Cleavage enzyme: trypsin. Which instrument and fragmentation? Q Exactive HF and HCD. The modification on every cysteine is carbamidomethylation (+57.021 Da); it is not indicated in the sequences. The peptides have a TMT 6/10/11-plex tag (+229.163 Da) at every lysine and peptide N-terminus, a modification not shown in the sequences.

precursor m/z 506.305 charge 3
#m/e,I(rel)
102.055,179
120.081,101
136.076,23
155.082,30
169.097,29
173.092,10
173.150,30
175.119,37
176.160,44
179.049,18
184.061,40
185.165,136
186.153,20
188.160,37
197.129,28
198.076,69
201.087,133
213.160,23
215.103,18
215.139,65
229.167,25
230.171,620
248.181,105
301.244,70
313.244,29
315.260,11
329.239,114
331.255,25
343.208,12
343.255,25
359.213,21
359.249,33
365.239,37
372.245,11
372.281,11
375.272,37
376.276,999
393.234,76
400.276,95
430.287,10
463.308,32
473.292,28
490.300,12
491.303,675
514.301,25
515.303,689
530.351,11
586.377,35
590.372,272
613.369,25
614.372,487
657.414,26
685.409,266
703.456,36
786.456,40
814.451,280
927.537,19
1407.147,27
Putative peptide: VADVAELVDK
Match confidence: 99%
Modified residues: only the fixed ones | Molecular formula: C62[13C]8H119N13[15N]2O21 | Intensity explained: 82% | Backbone bonds with an ion: 9 of 9
Labelled peaks:
immonium E: 102.055
int AE-CO: 173.092
int LV-CO: 185.165
int AE: 201.087
int LV: 213.160
int DV: 215.103
tag ion: 230.171
a1: 301.244
b1: 329.239
y1-NH3: 359.249
a2: 372.281
y1: 376.276
b2: 400.276
y2-H2O: 473.292
y2: 491.303
b3: 515.303
a4: 586.377
y3: 590.372
b4: 614.372
a5: 657.414
b5: 685.409
y4: 703.456
a6: 786.456
b6: 814.451
b7: 927.537